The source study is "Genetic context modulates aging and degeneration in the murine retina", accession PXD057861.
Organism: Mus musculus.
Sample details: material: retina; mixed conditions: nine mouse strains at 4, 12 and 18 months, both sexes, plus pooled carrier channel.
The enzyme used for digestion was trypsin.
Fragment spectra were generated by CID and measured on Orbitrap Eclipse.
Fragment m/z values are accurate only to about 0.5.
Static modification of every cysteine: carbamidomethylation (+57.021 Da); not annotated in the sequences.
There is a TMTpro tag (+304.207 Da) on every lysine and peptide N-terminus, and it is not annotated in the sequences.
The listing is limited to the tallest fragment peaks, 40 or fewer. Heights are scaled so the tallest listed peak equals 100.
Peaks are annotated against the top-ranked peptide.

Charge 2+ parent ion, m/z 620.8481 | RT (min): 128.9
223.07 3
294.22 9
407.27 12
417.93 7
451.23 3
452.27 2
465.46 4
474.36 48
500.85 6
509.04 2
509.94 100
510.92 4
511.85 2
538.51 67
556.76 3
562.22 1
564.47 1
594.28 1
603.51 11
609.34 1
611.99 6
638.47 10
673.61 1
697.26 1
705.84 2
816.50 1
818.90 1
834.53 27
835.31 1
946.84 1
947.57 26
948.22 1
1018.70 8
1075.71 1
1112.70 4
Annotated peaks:
834.53 b5
947.57 b6
407.27 y4
603.51 y6
638.47 b3
294.22 y3
1018.70 b7
611.99 precursor-H2O++
223.07 y2
1075.71 b8
Proposed sequence: FGEPVLAGF, probability 0.99
Calculated monoisotopic mass: 1239.6824 Da | Precursor mass error: -0.6 ppm | Share of listed intensity explained: 30% | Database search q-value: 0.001 | From protein: Phosphoribosylformylglycinamidine synthase (Pfas, Q5SUR0) | Residues: 396-404 | Protein's organism: Mus musculus | Measured neutral mass: 1239.682 Da | Peptide ends: one end was not made by the enzyme | Stretches of unproven order: F1-E3, P4-V5